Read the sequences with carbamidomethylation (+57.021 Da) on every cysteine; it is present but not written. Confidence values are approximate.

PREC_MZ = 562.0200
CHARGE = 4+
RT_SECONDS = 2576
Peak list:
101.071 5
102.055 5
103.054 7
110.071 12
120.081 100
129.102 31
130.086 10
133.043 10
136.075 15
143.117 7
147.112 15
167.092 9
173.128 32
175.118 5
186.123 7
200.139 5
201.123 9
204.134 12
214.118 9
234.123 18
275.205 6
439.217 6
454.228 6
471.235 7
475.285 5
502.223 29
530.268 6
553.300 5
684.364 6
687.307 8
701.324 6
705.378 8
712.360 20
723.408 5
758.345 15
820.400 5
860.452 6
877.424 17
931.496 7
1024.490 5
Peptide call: [+43.0058]-ISARFSDGLESNSSTQFEVK, probability 25%
Neutral mass: 2244.051 Da
Assignments:
imm Q	101.07
imm E	102.06
imm F	120.08
a1	129.10
y1-NH3	130.09
y1	147.11
b8^2	439.22
y8-H2O^2	454.23
b6	705.38
b7	820.40
b8	877.42

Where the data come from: The study's record names Mycobacterium tuberculosis and Homo sapiens. Conditions of this sample: extract: FASP tryptic digest. The protease used was trypsin. Data were collected with HCD fragmentation on Q Exactive.